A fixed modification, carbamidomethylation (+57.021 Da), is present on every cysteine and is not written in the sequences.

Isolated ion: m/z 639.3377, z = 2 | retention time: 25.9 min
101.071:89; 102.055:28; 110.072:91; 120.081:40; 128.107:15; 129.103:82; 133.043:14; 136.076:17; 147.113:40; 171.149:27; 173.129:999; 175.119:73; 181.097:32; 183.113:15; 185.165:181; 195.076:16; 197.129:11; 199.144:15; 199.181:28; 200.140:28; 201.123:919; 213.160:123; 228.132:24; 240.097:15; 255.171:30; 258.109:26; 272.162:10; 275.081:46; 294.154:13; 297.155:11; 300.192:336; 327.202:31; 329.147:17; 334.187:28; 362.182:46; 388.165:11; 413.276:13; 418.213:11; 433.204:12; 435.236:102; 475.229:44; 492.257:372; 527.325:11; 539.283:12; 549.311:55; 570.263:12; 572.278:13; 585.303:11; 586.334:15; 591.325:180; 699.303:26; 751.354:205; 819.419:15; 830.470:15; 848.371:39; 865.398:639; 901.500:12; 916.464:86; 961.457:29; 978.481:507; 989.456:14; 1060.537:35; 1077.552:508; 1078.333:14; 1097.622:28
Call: TVVLNCVGPYR - secure
Modified residues: only the fixed ones
Monoisotopic mass: 1276.6598 Da
Precursor mass error: +0.8 ppm
Matched intensity: 84%
Annotation: 175.119 (y1) | 435.236 (y3) | 492.257 (y4) | 591.325 (y5) | 751.354 (y6) | 865.398 (y7) | 433.204 (y7^2) | 978.481 (y8) | 1077.552 (y9) | 539.283 (y9^2) | 201.123 (b2) | 300.192 (b3) | 413.276 (b4) | 418.213 (y3-NH3) | 475.229 (y4-NH3) | 848.371 (y7-NH3) | 961.457 (y8-NH3) | 183.113 (b2-H2O) | 173.129 (a2) | 171.149 (int. VV-CO) | 185.165 (int. VL-CO) | 199.144 (int. VV) | 200.140 (int. LN-CO) | 213.160 (int. VL) | 228.132 (int. LN) | 275.081 (int. NC) | 327.202 (int. VLN) | 388.165 (int. LNC) | 133.043 (imm(C(cam))) | 136.076 (imm(Y))

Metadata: Species of origin: Homo sapiens. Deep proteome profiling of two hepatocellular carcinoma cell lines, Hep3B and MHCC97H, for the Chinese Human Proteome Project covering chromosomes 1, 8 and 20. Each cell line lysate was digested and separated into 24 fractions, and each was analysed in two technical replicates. Conditions of this sample: run type: fraction series; strain: Hep3B; material: cells; health: hepatocellular carcinoma; method: Q Exactive, data-dependent LC-MS/MS; fraction: fraction 8. Tandem mass spectra were obtained by HCD.